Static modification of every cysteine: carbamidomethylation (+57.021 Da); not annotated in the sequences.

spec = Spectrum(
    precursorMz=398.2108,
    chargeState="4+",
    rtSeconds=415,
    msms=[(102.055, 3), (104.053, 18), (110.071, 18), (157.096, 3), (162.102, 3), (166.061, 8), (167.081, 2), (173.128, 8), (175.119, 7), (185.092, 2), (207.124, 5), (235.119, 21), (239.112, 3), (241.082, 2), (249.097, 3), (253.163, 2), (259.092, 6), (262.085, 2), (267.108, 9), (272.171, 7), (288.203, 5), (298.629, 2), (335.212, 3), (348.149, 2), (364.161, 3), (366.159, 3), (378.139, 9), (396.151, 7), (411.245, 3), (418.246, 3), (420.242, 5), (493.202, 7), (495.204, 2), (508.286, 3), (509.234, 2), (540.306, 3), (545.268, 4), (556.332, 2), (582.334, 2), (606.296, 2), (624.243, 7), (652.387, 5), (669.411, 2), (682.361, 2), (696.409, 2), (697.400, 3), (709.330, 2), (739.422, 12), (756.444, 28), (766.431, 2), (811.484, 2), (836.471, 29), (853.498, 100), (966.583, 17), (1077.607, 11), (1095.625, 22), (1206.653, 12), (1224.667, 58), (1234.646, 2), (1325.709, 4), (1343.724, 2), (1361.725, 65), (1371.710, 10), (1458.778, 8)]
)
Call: MPHEELPSLQRPR
Estimated confidence: high, 99%
Lower-ranked matches: none
Modifications: none
Chemical formula: C68H112N22O20S
Theoretical neutral mass: 1588.8144 Da
Intensity explained: 88%
Bonds covered: 11 of 12
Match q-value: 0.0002
Neutral mass: 1588.814 Da
Order not shown by the fragments: Q10-R11
Fragment matches: {"imm. E": 102.06, "imm. M": 104.05, "imm. H": 110.07, "internal-PS-CO": 157.10, "internal-PS-H2O": 167.08, "y1": 175.12, "internal-PS": 185.09, "internal-PH-CO": 207.12, "internal-PH": 235.12, "internal-HE-CO": 239.11, "internal-EE-H2O": 241.08, "internal-HE-H2O": 249.10, "internal-EE": 259.09, "internal-HE": 267.11, "y2": 272.17, "y5²⁺": 335.21, "b3-H2O": 348.15, "internal-PHE": 364.16, "b3": 366.16, "internal-HEE-H2O": 378.14, "internal-HEE": 396.15, "y3-NH3": 411.25, "y7-H2O²⁺": 418.25, "internal-PHEE": 493.20, "b4": 495.20, "internal-HEEL": 509.23, "y4": 556.33, "internal-PSLQR": 582.33, "b5": 624.24, "y5-NH3": 652.39, "y5": 669.41, "y6-NH3": 739.42, "y6": 756.44, "y7-NH3": 836.47, "y7": 853.50, "y8": 966.58, "y9-H2O": 1077.61, "y9": 1095.63, "y10-H2O": 1206.65, "y10": 1224.67, "y11-H2O": 1343.72, "y11": 1361.73, "y12": 1458.78}

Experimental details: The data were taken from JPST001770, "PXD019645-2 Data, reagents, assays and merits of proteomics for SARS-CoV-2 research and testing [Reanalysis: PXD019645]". For digestion, trypsin was used. These spectra were measured on Orbitrap Fusion Lumos.